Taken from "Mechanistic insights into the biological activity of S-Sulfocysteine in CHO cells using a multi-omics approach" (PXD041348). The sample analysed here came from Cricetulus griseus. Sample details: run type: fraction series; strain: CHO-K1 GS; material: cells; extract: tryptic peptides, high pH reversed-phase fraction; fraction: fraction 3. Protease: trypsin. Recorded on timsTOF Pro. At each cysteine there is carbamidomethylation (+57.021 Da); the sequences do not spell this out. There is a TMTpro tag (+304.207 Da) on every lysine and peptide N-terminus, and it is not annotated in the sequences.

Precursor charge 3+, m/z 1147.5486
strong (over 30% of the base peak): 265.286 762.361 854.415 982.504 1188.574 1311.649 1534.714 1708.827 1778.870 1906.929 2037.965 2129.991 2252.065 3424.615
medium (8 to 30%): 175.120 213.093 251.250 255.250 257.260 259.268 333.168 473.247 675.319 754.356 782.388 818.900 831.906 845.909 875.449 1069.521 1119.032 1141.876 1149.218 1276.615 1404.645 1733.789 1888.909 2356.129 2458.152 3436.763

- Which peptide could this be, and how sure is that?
  SMMQSLSQNPDLAAQMQSPDTLSAMSNPR (99%)

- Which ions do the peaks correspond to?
  175.12 = y1; 473.25 = y4; 675.32 = y6; 762.36 = y7; 875.45 = y8; 1188.57 = y11; 1534.71 = y14; 1733.79 = y16; 2129.99 = y20; 782.39 = b4; 982.50 = b6; 1069.52 = b7; 1311.65 = b9; 1778.87 = b14; 1906.93 = b15; 2037.97 = b16; 1888.91 = b15-H2O; 1141.88 = p-NH3^3